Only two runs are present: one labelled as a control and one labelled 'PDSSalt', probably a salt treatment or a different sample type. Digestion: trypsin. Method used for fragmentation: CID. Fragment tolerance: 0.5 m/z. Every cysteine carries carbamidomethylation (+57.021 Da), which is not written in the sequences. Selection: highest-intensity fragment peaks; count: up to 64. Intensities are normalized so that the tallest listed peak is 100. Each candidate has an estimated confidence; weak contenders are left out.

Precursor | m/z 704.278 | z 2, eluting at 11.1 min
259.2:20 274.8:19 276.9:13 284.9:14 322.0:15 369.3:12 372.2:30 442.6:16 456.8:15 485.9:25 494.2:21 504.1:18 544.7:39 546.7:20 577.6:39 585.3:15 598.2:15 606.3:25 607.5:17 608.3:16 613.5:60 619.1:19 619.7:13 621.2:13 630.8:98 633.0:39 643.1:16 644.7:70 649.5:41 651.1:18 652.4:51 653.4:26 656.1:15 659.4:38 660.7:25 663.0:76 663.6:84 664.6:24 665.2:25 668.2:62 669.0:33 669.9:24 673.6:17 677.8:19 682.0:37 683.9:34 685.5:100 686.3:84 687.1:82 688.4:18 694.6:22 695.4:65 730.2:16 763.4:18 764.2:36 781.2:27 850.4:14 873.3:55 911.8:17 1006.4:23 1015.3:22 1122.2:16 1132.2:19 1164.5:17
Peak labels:
y2: 276.9
y7: 764.2
b11: 873.3
b14++: 630.8
a3: 259.2
parent-H2O++: 695.4
Leading candidate: KASGGGDAGGDEEEE, probable
Mods: none; Molecular formula: C53H82N16O29; Calculated monoisotopic mass: 1406.5434 Da; Share of listed intensity explained: 14%; Order not fixed by the main ion series: K1-A8, G9-D11